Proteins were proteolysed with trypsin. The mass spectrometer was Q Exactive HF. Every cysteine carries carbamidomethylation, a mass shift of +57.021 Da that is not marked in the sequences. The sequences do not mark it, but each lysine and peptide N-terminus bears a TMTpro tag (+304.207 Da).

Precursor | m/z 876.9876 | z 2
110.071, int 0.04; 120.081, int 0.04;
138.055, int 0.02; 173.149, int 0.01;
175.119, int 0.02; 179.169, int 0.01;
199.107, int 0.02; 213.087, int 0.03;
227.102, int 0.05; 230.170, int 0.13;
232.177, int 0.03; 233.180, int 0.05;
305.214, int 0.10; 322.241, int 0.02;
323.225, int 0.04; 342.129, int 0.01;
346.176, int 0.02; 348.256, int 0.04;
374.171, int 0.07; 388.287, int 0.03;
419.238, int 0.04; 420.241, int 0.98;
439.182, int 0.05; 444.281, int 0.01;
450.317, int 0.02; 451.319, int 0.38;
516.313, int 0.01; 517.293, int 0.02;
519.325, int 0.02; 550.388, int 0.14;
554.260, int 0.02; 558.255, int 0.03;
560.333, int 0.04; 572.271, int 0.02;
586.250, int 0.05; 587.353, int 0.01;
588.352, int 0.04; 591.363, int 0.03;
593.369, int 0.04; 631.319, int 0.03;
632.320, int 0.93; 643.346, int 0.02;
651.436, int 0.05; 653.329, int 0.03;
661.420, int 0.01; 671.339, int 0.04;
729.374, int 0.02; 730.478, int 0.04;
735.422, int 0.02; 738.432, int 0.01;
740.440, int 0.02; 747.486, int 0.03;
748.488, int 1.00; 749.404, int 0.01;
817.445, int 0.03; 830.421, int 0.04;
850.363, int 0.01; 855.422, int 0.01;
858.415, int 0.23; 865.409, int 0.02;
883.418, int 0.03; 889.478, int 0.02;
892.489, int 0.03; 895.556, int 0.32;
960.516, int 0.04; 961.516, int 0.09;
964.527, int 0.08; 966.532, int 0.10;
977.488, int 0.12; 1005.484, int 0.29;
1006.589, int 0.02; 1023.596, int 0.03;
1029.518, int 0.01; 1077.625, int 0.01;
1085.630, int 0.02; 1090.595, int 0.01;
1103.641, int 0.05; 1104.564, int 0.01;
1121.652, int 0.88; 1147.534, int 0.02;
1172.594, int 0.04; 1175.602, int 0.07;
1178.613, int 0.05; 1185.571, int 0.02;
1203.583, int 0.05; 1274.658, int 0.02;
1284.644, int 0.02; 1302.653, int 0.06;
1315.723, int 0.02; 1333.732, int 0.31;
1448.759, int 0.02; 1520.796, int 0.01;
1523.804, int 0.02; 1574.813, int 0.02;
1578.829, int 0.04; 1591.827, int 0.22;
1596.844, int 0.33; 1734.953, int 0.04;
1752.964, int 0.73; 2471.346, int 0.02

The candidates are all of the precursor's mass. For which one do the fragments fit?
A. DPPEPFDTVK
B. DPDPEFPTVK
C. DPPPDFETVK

Choice B, DPDPEFPTVK. In terms of matched b and y ions, the counts are 8 for A, 15 for B and 8 for C.

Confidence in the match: very strong
Peak labels: y4+ = 748.49 | b1+ = 420.24 | b3+ = 632.32 | y7+ = 1121.65 | parent+ = 1752.96 | y1+ = 451.32 | y5+ = 895.56 | y9+ = 1333.73 | b6+ = 1005.48 | b5+ = 858.42 | y2+ = 550.39 | a6+ = 977.49 | cleaved tag = 305.21 | int PEF = 374.17 | b9+ = 1302.65 | int PE = 227.10 | int PDPEF = 586.25 | y3+ = 651.44 | b8+ = 1203.58 | y7-H2O+ = 1103.64 | int PDPE = 439.18 | y4-H2O+ = 730.48 | a5+ = 830.42 | int PEFPTV = 671.34 | imm F = 120.08 | int PD = 213.09 | y9-H2O+ = 1315.72 | int PT = 199.11 | b8-H2O+ = 1185.57 | b9-H2O+ = 1284.64 | b2+ = 517.29 | a9+ = 1274.66 | y6-H2O+ = 1006.59 | b4+ = 729.37 | int FPT = 346.18 | int PEFPT = 572.27 | int DPE = 342.13